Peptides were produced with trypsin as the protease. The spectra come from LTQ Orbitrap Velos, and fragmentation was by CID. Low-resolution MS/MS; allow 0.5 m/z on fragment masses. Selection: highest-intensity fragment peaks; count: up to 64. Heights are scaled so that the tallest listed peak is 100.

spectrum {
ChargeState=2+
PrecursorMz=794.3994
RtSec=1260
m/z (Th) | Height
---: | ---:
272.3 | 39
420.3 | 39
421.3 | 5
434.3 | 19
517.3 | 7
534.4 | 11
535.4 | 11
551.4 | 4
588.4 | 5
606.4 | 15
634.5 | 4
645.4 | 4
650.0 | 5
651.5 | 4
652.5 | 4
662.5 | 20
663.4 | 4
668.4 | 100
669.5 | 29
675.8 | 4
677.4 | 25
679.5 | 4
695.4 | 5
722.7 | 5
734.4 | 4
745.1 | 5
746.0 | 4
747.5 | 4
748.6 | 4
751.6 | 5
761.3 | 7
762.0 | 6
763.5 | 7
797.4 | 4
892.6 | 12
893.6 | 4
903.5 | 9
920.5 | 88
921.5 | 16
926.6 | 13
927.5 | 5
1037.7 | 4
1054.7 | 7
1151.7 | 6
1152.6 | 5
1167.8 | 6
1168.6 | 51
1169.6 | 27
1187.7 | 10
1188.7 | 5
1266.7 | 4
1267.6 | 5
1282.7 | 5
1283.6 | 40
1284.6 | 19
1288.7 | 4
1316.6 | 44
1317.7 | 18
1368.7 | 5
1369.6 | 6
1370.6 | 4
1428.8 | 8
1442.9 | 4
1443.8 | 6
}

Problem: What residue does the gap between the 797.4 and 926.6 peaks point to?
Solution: The residue mass of glutamate (E) is 129.0, which matches the gap of 129.2.

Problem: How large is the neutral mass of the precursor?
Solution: The m/z less the proton mass (1.00728), all multiplied by 2, is 1586.784 Da.

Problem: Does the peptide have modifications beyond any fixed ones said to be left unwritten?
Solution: Yes, an iTRAQ 8-plex tag on the N-terminus.

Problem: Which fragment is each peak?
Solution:
272.3: y(2)+
420.3: b(1)+
421.3: b(1)+ 13C
517.3: b(2)-NH3+
534.4: b(2)+
634.5: a(3)+
645.4: b(3)-NH3+
651.5: y(6)-NH3+
662.5: b(3)+
663.4: b(3)+ 13C
668.4: y(6)+
669.5: y(6)+ 13C
763.5: a(4)+
797.4: y(7)+
892.6: a(5)+
903.5: b(5)-NH3+
920.5: b(5)+
921.5: b(5)+ 13C
926.6: y(8)+
927.5: y(8)+ 13C
1054.7: y(9)+
1151.7: y(10)-NH3+
1152.6: y(10)-NH3+ 13C
1168.6: y(10)+
1169.6: y(10)+ 13C
1187.7: b(8)+
1188.7: b(8)+ 13C
1288.7: a(9)+
1316.6: b(9)+
1317.7: b(9)+ 13C

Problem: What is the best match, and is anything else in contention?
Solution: {"(itraq8)-DNQEEPGLEPR": 0.99}

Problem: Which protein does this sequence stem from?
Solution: CAAX prenyl protease (Zmpste24, A6IS04, Rattus norvegicus), residues 293 to 303.

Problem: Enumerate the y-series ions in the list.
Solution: y2, y6, y7, y8, y9 and y10.

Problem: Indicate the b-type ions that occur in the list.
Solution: b1, b2, b3, b5, b8 and b9.

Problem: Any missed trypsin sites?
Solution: Count: 0.